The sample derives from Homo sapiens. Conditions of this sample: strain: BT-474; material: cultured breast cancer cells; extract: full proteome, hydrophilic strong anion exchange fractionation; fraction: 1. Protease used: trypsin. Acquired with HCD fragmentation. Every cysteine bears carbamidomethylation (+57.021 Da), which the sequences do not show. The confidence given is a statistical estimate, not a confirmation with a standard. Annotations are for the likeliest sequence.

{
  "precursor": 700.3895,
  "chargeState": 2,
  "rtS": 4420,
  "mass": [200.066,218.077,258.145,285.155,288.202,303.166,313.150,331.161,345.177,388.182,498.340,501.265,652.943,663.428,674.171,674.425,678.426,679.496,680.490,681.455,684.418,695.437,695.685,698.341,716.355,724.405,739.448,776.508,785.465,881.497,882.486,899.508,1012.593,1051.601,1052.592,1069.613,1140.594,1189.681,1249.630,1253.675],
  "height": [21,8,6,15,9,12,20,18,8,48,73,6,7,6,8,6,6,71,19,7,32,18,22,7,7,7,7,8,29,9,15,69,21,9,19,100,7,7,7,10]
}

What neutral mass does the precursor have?
In daltons, 1398.764, from (m/z − 1.00728) × 2.

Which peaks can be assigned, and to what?
y2 288.202, y4 498.340, y5 684.418, y6 785.465, y7 899.508, y8 1012.593, y9 1069.613, b2 218.077, b3 331.161, b4 388.182, b5 501.265, b7 716.355, y7-H2O 881.497, y7-NH3 882.486, y9-H2O 1051.601, y9-NH3 1052.592, b2-H2O 200.066, b3-H2O 313.150, b7-H2O 698.341, a3 303.166, int(SIG) 258.145, int(GLN) 285.155

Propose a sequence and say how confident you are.
(carb)-SSIGLNTWPIIR
Confidence: very high, 99%

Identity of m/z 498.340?
The peak at m/z 498.340 comes from y4, that is, the last 4 residues (PIIR), charge 1+.

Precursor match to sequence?
Theoretical m/z = 700.3883, thus error = +1.8 ppm.

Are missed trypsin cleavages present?
Count: 0.